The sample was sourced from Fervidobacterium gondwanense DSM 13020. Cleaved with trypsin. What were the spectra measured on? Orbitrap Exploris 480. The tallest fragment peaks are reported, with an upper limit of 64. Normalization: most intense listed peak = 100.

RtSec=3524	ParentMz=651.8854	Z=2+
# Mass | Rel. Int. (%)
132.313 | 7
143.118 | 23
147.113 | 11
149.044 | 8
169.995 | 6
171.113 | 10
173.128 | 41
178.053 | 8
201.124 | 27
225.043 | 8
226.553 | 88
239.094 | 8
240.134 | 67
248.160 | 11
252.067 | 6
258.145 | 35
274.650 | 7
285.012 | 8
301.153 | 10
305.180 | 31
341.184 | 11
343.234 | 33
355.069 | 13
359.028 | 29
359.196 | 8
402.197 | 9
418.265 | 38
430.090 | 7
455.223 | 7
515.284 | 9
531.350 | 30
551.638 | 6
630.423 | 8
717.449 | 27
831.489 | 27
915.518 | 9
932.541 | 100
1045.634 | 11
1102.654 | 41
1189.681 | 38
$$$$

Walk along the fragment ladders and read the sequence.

The precursor at m/z 651.8854 with charge 2+ has a neutral mass of 1301.756 Da.

y ions: C-terminus first, starting mass water plus a proton (19.018):
y1 147.113: +128.095 = K
y2 248.160: +101.047 = T
y3 305.180: +57.020 = G
y4 418.265: +113.085 = L/I
y5 531.350: +113.085 = L/I
y6 630.423: +99.073 = V
y7 717.449: +87.026 = S
y8 831.489: +114.040 = N
y9 932.541: +101.052 = T
y10 1045.634: +113.093 = L/I
y11 1102.654: +57.020 = G
y12 1189.681: +87.027 = S
What remains between the final y ion and the whole peptide (MH+)? 113.08 = L/I

Here is the b series, read from the N-terminus and starting from a proton (1.007):
b2 201.124: +200.117 = a gap that may be L/I + S, or T + V (this step gives no order)
b3 258.145: +57.021 = G

This spectrum was matched to ISGITNSVILGTK, which has a computed mass of 1301.755 Da. Telling L from I takes more than these masses.

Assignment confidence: 0.99
Fragment assignments: 143.118 -> internal GI-CO, 147.113 -> y1+, 171.113 -> internal GI, 173.128 -> a2+, 201.124 -> b2+, 240.134 -> b3-H2O+, 248.160 -> y2+, 258.145 -> b3+, 301.153 -> internal NSV, 305.180 -> y3+, 402.197 -> internal TNSV, 418.265 -> y4+, 531.350 -> y5+, 630.423 -> y6+, 717.449 -> y7+, 831.489 -> y8+, 915.518 -> y9-NH3+, 932.541 -> y9+, 1045.634 -> y10+, 1102.654 -> y11+, 1189.681 -> y12+